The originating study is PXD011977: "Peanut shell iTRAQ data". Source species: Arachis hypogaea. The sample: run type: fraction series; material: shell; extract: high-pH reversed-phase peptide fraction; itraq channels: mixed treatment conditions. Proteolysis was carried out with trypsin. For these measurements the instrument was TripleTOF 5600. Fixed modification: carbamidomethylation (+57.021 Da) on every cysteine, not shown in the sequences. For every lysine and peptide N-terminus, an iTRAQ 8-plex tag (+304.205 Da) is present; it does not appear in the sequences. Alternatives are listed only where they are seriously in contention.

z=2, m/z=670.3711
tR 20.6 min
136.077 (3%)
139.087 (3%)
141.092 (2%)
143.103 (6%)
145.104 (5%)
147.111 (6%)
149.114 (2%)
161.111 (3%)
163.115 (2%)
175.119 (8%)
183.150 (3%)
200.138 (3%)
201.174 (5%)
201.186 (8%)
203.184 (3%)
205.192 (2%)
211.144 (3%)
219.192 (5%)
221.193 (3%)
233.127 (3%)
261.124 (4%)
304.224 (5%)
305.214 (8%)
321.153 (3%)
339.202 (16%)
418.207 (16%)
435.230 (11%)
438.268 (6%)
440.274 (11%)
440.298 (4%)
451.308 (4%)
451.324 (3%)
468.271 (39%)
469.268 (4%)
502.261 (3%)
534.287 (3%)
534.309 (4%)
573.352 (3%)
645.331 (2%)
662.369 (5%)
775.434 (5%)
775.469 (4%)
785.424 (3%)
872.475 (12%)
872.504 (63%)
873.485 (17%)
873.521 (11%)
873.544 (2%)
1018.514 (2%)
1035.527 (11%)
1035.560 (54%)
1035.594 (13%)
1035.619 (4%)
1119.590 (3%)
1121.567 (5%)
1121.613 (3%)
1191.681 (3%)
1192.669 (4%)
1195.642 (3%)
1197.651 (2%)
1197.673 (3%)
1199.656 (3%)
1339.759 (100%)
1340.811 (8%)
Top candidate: YPLQVPYR, 99%
Monoisotopic mass: 1338.7603 Da
Error: -24.3 ppm
Bonds covered: 6 of 7
Residues whose order the peaks leave open: P6-Y7
Assigned peaks:
175.12 y1 +R
435.23 y3 +PY
534.31 y4 +V
662.37 y5 +Q
775.43 y6 +L
872.50 y7 +P
468.27 b1 +Y
321.15 y2-NH3
418.21 y3-NH3
645.33 y5-NH3
440.27 a1
339.20 int PLQ
438.27 int PLQV
136.08 immonium Y
305.21 tag ion